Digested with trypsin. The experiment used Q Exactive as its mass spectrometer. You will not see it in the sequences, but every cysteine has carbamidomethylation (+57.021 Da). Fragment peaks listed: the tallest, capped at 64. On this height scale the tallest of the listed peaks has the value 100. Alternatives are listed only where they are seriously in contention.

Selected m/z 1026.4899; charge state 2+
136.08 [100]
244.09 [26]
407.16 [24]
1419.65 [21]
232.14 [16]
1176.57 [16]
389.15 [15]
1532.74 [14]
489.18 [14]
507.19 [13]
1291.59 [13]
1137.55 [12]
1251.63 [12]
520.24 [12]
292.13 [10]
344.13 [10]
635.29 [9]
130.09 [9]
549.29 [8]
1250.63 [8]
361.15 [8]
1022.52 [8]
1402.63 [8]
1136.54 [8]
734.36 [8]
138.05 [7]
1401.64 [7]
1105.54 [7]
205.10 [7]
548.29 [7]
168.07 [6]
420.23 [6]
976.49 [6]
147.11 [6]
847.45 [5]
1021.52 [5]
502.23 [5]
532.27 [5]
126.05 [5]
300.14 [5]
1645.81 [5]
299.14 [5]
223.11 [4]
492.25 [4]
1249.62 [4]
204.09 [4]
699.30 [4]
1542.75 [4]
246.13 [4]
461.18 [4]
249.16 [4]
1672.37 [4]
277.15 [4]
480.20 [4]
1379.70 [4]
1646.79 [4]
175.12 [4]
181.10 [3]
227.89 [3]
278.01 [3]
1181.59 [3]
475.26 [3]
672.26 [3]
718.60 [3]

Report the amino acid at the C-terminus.
Arginine, symbol R.

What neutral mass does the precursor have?
In daltons, 2050.965, from (m/z − 1.00728) × 2.

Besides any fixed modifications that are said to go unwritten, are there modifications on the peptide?
No reportable modification.

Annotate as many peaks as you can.
175.12 y1 +R; 232.14 y2 +G; 475.26 y4 +KD; 635.29 y5 +C; 734.36 y6 +V; 847.45 y7 +I; 976.49 y8 +E; 1105.54 y9 +E; 1176.57 y10 +A; 1291.59 y11 +D; 1419.65 y12 +Q; 1532.74 y13 +I; 1645.81 y14 +L; 244.09 b2 +EN; 407.16 b3 +Y; 520.24 b4 +L; 1401.64 y12-H2O; 1402.63 y12-NH3; 389.15 b3-H2O; 502.23 b4-H2O; 492.25 a4; 249.16 internal YL-CO; 277.15 internal YL; 461.18 internal CKDG; 136.08 immonium Y

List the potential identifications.
  ENYLIQDAEEIVCKDGR (99%)